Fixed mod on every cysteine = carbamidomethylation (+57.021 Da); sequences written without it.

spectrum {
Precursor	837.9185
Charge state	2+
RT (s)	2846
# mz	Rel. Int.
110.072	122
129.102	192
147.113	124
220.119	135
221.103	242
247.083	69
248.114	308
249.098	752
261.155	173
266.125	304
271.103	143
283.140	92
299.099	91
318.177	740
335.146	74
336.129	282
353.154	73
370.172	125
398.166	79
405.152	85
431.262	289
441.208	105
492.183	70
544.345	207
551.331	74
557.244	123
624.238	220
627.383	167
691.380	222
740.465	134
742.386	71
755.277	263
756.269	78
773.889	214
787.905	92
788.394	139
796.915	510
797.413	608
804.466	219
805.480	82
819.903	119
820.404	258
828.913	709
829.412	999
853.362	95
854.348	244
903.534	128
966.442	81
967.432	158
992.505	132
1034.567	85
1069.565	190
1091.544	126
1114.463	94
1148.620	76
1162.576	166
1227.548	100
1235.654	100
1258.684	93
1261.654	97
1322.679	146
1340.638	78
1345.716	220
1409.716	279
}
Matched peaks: 829.412 p-NH3++, 249.098 b2-NH3+, 318.177 y3+, 828.913 p-H2O++, 248.114 b2-H2O+, 266.125 b2+, 431.262 y4+, 336.129 b3-NH3+, 1409.716 y13+, 755.277 b7-NH3+, 854.348 b8-NH3+, 691.380 y6+, 624.238 b6-NH3+, 1345.716 y13-CH4SO+, 804.466 y7+, 773.889 y14++, 544.345 y5+, 129.102 y1-H2O+, 261.155 y2+, 627.383 y6-CH4SO+, 967.432 b9-NH3+, 1322.679 y12+, 740.465 y7-CH4SO+, 903.534 y8+, 147.113 y1+, 557.244 b10-H2O++, 110.072 immonium H, 1235.654 y11+, 1227.548 b11-NH3+, 853.362 b8-H2O+, 1114.463 b10-NH3+, 1258.684 y12-CH4SO+, 1034.567 y9+, 966.442 b9-H2O+, 1340.638 b12-NH3+, 1148.620 y10+, 335.146 b3-H2O+, 353.154 b3+
Leading candidate: QHSSSNMVIM[+15.9949]LIGNK
Reliability: 0.99
Modified residues: oxidation on M10 | Elemental formula: C69H119N21O23S2 | Precursor error: -0.3 ppm | Matched intensity: 69% | Species: Homo sapiens

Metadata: Species sampled: Homo sapiens. Cleavage enzyme: trypsin. Fragmented by HCD.